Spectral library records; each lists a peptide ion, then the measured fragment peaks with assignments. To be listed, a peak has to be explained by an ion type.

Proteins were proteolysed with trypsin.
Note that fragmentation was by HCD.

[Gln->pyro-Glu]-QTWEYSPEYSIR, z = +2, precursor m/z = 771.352
101.071 17 <imm. Q>
102.055 24 <imm. E>
136.076 59 <imm. Y>
159.091 88 <imm. W>
175.118 39 <y1>
185.092 19 <a2>
375.230 12 <y3>
381.156 41 <b3-18>
399.165 37 <b3>
528.206 27 <b4>
538.301 14 <y4>
764.388 90 <y6>
851.427 100 <y7>
1014.482 67 <y8>
Conf.: 99%

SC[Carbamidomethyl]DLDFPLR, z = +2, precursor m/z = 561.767
120.081 76 <imm. F>
175.119 67 <y1>
220.075 18 <a2>
248.070 34 <b2>
288.201 10 <y2>
363.095 39 <b3>
385.255 32 <y3>
532.325 94 <y4>
647.352 46 <y5>
760.435 26 <y6>
875.460 100 <y7>
Conf.: 99%

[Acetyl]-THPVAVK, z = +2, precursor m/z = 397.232
101.108 3 <imm. K>
110.072 79 <imm. H>
129.102 100 <y1-18>
130.086 26 <y1-17>
147.113 31 <y1>
246.181 7 <y2>
263.114 14 <b2-18>
268.165 20 <int(PVA)>
281.124 21 <b2>
317.220 11 <y3>
325.703 14 <y6^2>
367.233 10 <int(PVAV)>
378.175 2 <b3>
405.224 4 <int(HPVA)>
416.286 3 <y4>
477.246 10 <b4>
513.339 36 <y5>
548.282 23 <b5>
647.352 4 <b6>
Conf.: 99%

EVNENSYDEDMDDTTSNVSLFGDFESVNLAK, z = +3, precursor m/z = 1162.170
120.081 21 <imm. F>
129.102 10 <y1-18>
130.086 8 <y1-17>
136.075 8 <imm. Y>
147.113 17 <y1>
201.123 25 <a2>
202.082 13 <int(NS)>
211.107 8 <b2-18>
214.118 8 <int(VN)>
218.150 30 <y2>
226.082 7 <int(NE-18)>
229.117 7 <b2>
244.093 27 <int(NE)>
277.119 6 <int(FE)>
283.140 8 <int(SNV-18)>
301.151 7 <int(SNV)>
320.125 9 <int(FGD)>
325.150 16 <b3-18>
331.233 10 <y3>
343.161 13 <b3>
358.135 14 <int(NEN)>
445.277 50 <y4>
454.190 12 <b4-18>
472.206 10 <b4>
503.250 14 <y9-17^2>
544.344 13 <y5>
568.231 8 <b5-18>
586.251 7 <b5>
631.377 29 <y6>
655.270 11 <b6-18>
656.265 9 <b6-17>
673.280 12 <b6>
760.416 20 <y7>
819.305 9 <b7-17>
907.487 26 <y8>
934.340 7 <b8-17>
1022.508 23 <y9>
1079.538 100 <y10>
1195.423 13 <b10>
1209.591 11 <y11-17>
1226.599 93 <y11>
1339.667 24 <y12>
1340.669 24 <y12+i>
1426.731 77 <y13>
Conf.: 99%

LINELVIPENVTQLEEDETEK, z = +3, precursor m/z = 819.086
101.071 20 <imm. Q>
129.102 20 <y1-18>
147.112 40 <y1>
199.181 84 <a2>
227.174 50 <b2>
377.198 27 <y3>
470.258 46 <b4>
506.245 21 <y4>
583.346 43 <b5>
621.270 21 <y5>
682.417 89 <b6>
750.312 56 <y6>
795.488 44 <b7>
830.872 45 <y14^2>
879.358 95 <y7>
992.430 86 <y8>
1103.474 35 <y9-17>
1120.481 40 <y9>
1221.540 100 <y10>
Conf.: 99%